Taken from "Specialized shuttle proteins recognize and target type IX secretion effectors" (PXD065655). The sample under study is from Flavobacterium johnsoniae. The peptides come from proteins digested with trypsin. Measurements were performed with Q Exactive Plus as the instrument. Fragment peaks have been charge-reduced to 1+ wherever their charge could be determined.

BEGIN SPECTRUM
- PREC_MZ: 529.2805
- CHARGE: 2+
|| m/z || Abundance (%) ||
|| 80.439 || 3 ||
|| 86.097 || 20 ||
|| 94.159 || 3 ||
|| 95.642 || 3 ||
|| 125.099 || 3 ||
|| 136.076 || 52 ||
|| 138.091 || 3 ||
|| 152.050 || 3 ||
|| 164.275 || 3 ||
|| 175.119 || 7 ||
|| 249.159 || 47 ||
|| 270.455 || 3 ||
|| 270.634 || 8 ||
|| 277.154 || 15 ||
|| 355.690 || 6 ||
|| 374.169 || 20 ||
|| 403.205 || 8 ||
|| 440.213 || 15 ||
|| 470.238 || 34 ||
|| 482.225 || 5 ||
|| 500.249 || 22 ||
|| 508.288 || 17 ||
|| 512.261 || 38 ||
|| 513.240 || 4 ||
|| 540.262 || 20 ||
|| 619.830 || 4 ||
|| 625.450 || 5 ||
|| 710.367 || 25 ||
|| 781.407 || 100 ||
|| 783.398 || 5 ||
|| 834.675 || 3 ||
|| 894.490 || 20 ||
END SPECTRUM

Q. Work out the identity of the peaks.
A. y1 +R = 175.119, y3 +NN = 403.205, y4 +H = 540.262, y4^2+ = 270.634, y6 +GI = 710.367, y6^2+ = 355.690, y7 +A = 781.407, y8 +L = 894.490, b2 +YL = 277.154, a2 = 249.159, immonium L/I = 86.097, immonium Y = 136.076

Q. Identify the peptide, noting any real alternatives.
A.
#1 YLAGIHNNR (confident, 99%)

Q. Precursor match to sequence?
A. Theory gives m/z 529.2805; the error is then 0.0 ppm.

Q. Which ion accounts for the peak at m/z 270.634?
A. The annotation at m/z 270.634 is y4^2+, which stands for the last 4 residues (HNNR), charge 2+.

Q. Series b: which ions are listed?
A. b2.